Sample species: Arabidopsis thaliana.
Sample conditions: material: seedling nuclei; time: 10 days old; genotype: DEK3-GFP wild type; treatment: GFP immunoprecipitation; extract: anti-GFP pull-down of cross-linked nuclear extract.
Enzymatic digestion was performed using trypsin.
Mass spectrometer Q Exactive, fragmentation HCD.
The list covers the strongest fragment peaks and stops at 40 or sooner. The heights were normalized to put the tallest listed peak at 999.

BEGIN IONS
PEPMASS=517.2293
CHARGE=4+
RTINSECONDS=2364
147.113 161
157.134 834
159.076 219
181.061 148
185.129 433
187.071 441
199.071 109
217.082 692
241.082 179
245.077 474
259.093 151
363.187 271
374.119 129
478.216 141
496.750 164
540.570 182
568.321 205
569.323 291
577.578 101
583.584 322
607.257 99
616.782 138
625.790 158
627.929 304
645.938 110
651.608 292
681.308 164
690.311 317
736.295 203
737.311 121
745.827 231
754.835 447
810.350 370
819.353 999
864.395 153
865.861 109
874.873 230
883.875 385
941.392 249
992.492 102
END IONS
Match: LADEEEEEEKKEEDSEK (confidence 99%)
Chemical formula: C83H132N20O41
Precursor mass error: +1.1 ppm
Bonds covered: 14 of 16
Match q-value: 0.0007
Order taken from the database: S15-E16
Ion assignments: 819.353 [y13++] | 157.134 [a2] | 217.082 [int. SE] | 245.077 [int. DE] | 754.835 [y12++] | 187.071 [int. AD] | 185.129 [b2] | 883.875 [y14++] | 810.350 [y13-H2O++] | 690.311 [y11++] | 627.929 [y15+++] | 651.608 [y16+++] | 363.187 [y3] | 941.392 [y15++] | 745.827 [y12-H2O++] | 874.873 [y14-H2O++] | 159.076 [int. AD-CO] | 736.295 [y6] | 241.082 [int. EE-H2O] | 496.750 [y8++] | 681.308 [y11-H2O++] | 147.113 [y1] | 625.790 [y10++] | 864.395 [y7] | 259.093 [int. EE] | 478.216 [y4] | 616.782 [y10-H2O++] | 374.119 [int. DEE] | 199.071 [int. SE-H2O] | 992.492 [y8] | 607.257 [y5]